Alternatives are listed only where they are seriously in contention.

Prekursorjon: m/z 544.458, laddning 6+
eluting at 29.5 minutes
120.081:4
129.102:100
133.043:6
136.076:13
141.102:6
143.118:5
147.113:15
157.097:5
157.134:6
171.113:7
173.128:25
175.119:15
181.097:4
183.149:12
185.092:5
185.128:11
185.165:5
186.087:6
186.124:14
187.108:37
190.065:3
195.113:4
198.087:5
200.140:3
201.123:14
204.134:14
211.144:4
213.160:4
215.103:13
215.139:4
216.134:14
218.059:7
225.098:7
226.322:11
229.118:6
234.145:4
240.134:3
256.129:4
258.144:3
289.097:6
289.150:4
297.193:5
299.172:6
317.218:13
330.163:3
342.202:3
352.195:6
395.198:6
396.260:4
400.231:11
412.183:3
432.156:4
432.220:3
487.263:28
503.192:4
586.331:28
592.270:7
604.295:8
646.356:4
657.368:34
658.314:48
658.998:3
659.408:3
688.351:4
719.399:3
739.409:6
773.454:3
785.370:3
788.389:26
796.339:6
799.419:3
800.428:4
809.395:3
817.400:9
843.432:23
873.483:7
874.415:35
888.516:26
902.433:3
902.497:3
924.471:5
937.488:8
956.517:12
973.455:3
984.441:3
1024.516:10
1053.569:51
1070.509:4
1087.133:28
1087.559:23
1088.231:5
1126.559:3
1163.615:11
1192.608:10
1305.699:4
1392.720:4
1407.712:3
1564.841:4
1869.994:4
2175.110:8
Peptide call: SKSQQQLHSPALSPAHSPAKQPLGKPEQER [high]
Modifications: none | Monoisotopic mass: 3260.7014 Da | Cleavages seen: 15 of 29 | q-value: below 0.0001 | Protein: Protein bassoon (Bsn, O88778) | Protein's organism: Rattus norvegicus
Assigned peaks: [(175.119, "y1"), (216.134, "b2"), (256.129, "int(SPA)"), (297.193, "int(PAK)"), (396.260, "int(PLGK)"), (432.220, "y3"), (646.356, "y11-H2O++"), (658.314, "y5"), (688.351, "b13-NH3++"), (739.409, "y13++"), (800.428, "b7"), (843.432, "y7"), (937.488, "b8"), (956.517, "y8"), (1024.516, "b9"), (1053.569, "y9"), (1163.615, "y10-H2O"), (1192.608, "b11"), (1305.699, "b12"), (1392.720, "b13"), (1564.841, "y14"), (1869.994, "y17")]

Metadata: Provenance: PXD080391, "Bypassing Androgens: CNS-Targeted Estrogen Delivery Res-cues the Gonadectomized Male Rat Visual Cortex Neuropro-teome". Sample: Rattus norvegicus. Sample details: strain: Brown Norway; material: visual cortex; treatment: orchiectomy. The protease used was trypsin. Instrument: Orbitrap Exploris 480.